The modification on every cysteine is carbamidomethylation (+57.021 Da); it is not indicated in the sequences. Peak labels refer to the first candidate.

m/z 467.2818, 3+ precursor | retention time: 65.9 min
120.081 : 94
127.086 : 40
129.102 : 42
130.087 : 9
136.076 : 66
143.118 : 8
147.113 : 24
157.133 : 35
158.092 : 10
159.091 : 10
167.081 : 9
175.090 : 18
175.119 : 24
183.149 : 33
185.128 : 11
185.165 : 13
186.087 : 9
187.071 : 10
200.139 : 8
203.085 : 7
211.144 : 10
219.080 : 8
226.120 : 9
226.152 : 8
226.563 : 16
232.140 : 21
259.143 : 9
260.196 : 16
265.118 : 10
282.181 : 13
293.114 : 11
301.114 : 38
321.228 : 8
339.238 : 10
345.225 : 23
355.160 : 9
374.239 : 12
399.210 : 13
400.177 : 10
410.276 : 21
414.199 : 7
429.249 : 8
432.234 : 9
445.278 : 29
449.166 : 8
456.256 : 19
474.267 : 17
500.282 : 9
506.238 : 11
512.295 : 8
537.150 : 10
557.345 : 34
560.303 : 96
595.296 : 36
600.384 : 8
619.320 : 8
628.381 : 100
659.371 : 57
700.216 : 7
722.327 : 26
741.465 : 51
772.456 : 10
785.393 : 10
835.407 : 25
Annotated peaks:
120.081: F immonium
129.102: y1-H2O
130.087: y1-NH3
147.113: y1
157.133: internal IA-CO
158.092: internal AN-CO
183.149: internal PI-CO
185.128: internal IA
186.087: internal AN
187.071: internal DA
211.144: internal PI
226.152: b2
260.196: y2
282.181: internal PIA
301.114: internal DAN
321.228: b3-H2O
339.238: b3
374.239: y3
410.276: b4
414.199: internal DANI
429.249: internal PIAF
445.278: y4
500.282: internal PIAFA
557.345: b5
560.303: y5
600.384: a6
628.381: b6
659.371: y6
741.465: b7
772.456: y7
Possible sequences:
* KPIAFALVDANIK (very high, 99%)
Modified residues: none
Formula: C66H110N16O17
Calculated mass: 1398.8235 Da
Precursor error: +0.1 ppm
Intensity explained: 61%
Bond coverage: 11 of 12
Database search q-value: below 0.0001
Observed mass: 1398.824 Da
Peptide ends: one end was not made by the enzyme
Order not fixed by the main ion series: K1-P2

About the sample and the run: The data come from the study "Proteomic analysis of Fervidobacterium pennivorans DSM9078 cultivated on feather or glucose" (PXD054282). The sample originates from Fervidobacterium pennivorans DSM 9078. The sample: strain: DSM 9078; genome: CP003260. Digested with trypsin. Tandem mass spectra were obtained on Orbitrap Exploris 480.